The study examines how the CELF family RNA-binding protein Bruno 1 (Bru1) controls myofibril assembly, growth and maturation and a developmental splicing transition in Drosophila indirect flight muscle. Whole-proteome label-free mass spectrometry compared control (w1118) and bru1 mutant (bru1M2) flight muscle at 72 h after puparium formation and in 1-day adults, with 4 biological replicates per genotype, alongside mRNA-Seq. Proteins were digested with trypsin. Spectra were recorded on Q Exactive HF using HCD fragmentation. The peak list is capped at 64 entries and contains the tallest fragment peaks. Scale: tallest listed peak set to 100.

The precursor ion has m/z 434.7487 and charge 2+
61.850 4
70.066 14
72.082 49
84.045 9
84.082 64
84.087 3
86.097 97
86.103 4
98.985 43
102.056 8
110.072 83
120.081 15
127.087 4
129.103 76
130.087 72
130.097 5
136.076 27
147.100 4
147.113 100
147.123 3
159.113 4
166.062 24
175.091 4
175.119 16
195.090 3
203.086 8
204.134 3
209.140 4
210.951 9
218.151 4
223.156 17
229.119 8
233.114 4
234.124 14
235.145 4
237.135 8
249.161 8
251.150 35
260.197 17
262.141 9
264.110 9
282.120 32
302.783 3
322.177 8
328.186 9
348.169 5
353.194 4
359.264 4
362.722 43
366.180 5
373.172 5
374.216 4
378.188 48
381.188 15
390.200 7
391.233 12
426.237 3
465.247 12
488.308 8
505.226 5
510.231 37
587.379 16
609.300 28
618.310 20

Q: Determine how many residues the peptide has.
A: A total of 8 residues.

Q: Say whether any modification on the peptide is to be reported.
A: No reportable modification.

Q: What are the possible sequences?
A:
- SGHVEVIK [0.99]

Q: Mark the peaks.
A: imm(V) (72.082), imm(E-H2O) (84.045), imm(K-NH3) (84.082), imm(L/I) (86.097), imm(E) (102.056), imm(H) (110.072), y1-H2O (129.103), y1-NH3 (130.087), y1 (147.113), internal-HV-CO (209.140), internal-VE (229.119), internal-HV (237.135), y2 (260.197), b3-H2O (264.110), b3 (282.120), internal-VEV (328.186), internal-HVE-H2O (348.169), a4 (353.194), y3 (359.264), y6^2+ (362.722), internal-HVE (366.180), b4 (381.188), y7^2+ (391.233), prec-NH3^2+ (426.237), internal-HVEV (465.247), y4 (488.308), b5 (510.231), y5 (587.379), b6 (609.300)

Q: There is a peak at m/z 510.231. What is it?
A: Peak m/z 510.231 -> b5: the first 5 residues (SGHVE), charge 1+.

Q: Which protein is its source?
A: Ankyrin (Ank, Q24241), residues 310 to 317.